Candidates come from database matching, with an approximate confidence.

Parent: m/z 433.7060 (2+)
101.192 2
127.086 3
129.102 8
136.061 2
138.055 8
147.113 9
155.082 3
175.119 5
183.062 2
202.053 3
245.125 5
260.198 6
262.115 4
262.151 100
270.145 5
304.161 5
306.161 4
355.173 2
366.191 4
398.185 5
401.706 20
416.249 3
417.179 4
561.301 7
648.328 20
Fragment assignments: 175.119 -> y1, 304.161 -> y2, 561.301 -> y4, 648.328 -> y5, 398.185 -> y6(2+), 155.082 -> b2-64, 417.179 -> b4-17, 401.706 -> prec-64(2+)
Interpretation: AM(+15.99)SKEER [0.99]
Modified residues: oxidation on M2
Chemical formula: C33H59N11O14S
Protein match: Glyceraldehyde-3-phosphate dehydrogenase (Amuc_1417, B2UKW7)
Location: 19-25
Measured neutral mass: 865.397 Da
Order taken from the database: K4-E5

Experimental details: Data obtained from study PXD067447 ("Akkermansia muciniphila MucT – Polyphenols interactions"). The origin of the sample is Akkermansia muciniphila ATCC BAA-835. Sample conditions: strain: MucT (ATCC BAA-835); material: cells; medium: basal medium; treatment: vehicle control; time: 21 h. Peptides were generated by digestion with trypsin. The peptide ions were fragmented by HCD; the mass spectrometer was Orbitrap Exploris 480.